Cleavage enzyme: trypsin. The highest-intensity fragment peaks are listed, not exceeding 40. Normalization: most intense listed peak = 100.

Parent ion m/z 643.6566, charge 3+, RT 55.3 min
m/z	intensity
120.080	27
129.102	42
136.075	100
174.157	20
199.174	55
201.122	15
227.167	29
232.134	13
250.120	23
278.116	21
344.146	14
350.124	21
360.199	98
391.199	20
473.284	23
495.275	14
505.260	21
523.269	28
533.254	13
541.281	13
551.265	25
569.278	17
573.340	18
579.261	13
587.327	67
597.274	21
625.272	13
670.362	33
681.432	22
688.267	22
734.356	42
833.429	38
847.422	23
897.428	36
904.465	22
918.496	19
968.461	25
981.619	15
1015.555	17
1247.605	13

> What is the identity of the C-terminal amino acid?
R (arginine).

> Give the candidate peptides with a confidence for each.
#1 ILDYIDDLAYM[Oxidation]NIGAGR (90%)

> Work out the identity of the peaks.
136.075,imm(Y)
344.146,internal IDD
360.199,y4
473.284,y5
505.260,b4
541.281,y10(2+)
587.327,y6
670.362,y7-CH4SO
734.356,y7
833.429,y8-CH4SO
897.428,y8
904.465,y9-CH4SO
968.461,y9
1247.605,y12-CH4SO

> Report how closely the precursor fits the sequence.
That is an error of +6.7 ppm, since the calculated m/z is 643.6523.

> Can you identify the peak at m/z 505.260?
Assignment for m/z 505.260: b4, i.e. the first 4 residues (ILDY), charge 1+.

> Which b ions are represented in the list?
b4.